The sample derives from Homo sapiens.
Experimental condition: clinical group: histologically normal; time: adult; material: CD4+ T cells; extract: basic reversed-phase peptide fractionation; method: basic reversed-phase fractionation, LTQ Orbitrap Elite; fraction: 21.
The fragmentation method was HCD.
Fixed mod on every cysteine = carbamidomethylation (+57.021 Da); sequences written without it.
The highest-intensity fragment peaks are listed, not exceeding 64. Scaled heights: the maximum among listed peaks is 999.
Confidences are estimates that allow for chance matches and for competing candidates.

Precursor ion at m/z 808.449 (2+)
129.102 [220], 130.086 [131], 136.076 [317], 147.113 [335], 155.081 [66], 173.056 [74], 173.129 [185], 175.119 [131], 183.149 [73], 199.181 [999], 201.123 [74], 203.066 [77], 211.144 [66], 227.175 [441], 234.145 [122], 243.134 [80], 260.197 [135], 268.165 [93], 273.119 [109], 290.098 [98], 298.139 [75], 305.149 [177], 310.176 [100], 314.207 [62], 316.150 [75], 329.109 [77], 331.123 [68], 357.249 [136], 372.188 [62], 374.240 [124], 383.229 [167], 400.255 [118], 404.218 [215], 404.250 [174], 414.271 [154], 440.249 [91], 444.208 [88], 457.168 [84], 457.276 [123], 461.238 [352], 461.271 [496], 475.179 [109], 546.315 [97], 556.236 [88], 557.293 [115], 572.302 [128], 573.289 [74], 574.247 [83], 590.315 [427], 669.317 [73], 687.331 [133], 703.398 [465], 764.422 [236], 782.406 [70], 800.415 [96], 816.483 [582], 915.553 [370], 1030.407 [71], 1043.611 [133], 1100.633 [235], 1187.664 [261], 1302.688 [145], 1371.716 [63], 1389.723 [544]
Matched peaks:
147.113	y1+ +K
260.197	y2+ +I
374.240	y3+ +N
461.271	y4+ +S
590.315	y5+ +E
703.398	y6+ +L
816.483	y7+ +L
915.553	y8+ +V
1043.611	y9+ +Q
1100.633	y10+ +G
1187.664	y11+ +S
1302.688	y12+ +D
1389.723	y13+ +S
227.175	b2+ +LL
314.207	b3+ +S
573.289	b6+ +DSG
800.415	b8+ +QV
129.102	y1-H2O+
130.086	y1-NH3+
572.302	y5-H2O+
1371.716	y13-H2O+
782.406	b8-H2O+
199.181	a2+
173.129	internal LS-CO
201.123	internal LS
203.066	internal SD
243.134	internal LE
273.119	internal SGQ
290.098	internal SDS
298.139	internal LSD-H2O
316.150	internal LSD
331.123	internal ESN
372.188	internal SGQV
444.208	internal LESN
Top hit: LLSDSGQVLLESNIK
Probability correct: 99%
Mods: none | Formula: C70H122N18O25 | Theoretical neutral mass: 1614.8829 Da | Share of listed intensity explained: 66% | Bond coverage: 13 of 14 | Source protein: T-cell surface glycoprotein CD4 (CD4, P01730) | Protein positions: 371-385 | Observed mass: 1614.883 Da | Stretches of unproven order: none